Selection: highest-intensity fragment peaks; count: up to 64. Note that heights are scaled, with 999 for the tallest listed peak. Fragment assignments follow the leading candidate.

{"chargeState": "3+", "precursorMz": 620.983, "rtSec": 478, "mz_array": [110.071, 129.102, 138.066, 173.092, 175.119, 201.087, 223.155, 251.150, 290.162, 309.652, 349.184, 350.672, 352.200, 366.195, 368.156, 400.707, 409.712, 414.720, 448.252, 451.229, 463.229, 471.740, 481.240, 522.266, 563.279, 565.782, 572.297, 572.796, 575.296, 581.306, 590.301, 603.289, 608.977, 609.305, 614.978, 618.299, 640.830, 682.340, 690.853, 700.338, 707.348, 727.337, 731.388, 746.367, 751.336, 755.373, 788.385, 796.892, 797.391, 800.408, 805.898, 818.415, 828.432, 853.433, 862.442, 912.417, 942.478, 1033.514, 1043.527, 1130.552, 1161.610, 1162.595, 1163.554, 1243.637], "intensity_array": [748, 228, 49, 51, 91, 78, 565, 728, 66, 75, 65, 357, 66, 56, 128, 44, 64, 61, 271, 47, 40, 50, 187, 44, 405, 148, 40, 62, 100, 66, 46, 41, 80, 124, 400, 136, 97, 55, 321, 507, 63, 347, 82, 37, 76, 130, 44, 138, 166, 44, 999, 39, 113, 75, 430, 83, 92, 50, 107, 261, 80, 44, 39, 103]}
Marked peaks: y1 = 175.119, y3 = 349.184, y4 = 448.252, y5 = 563.279, y6 = 700.338, y6(2+) = 350.672, y7 = 828.432, y7(2+) = 414.720, y8 = 942.478, y8(2+) = 471.740, y9 = 1043.527, y9(2+) = 522.266, y10 = 1130.552, y10(2+) = 565.782, y11 = 1243.637, y12(2+) = 690.853, y13(2+) = 755.373, y14(2+) = 805.898, y15(2+) = 862.442, y15(3+) = 575.296, b2 = 251.150, b3 = 352.200, b4 = 481.240, b5 = 618.299, b5(2+) = 309.652, b6 = 731.388, b6(2+) = 366.195, b7 = 818.415, b7(2+) = 409.712, b9 = 1033.514, b10 = 1161.610, b10(2+) = 581.306, b12(2+) = 707.348, b14(2+) = 800.408, y13-18(2+) = 746.367, y14-18(2+) = 796.892, y14-17(2+) = 797.391, y15-18(2+) = 853.433, b4-18 = 463.229, b7-18(2+) = 400.707, b8-18(2+) = 451.229, b10-18(2+) = 572.297, b10-17(2+) = 572.796, b11-18(2+) = 640.830, a2 = 223.155, a5 = 590.301, p-18(3+) = 614.978, int. TEH = 368.156, imm H = 110.071
Best hit: HLTEHLSTNKHDVSSR
Probability correct: 99%
Modifications: none | Calculated mass: 1859.9238 Da | Cleavages seen: 15 of 15 | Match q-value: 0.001 | Protein: Small ribosomal subunit protein uS15 (rpsO, B2UNB0) | Protein positions: 33-48 | Peptide ends: one end was not made by the enzyme | Order taken from the database: none

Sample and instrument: The sample was prepared from Akkermansia muciniphila ATCC BAA-835. Recorded for this sample: strain: MucT (ATCC BAA-835); material: cells; medium: basal medium; treatment: vehicle control; time: 21 h. The proteins had been digested by trypsin. Instrument: Orbitrap Exploris 480, HCD.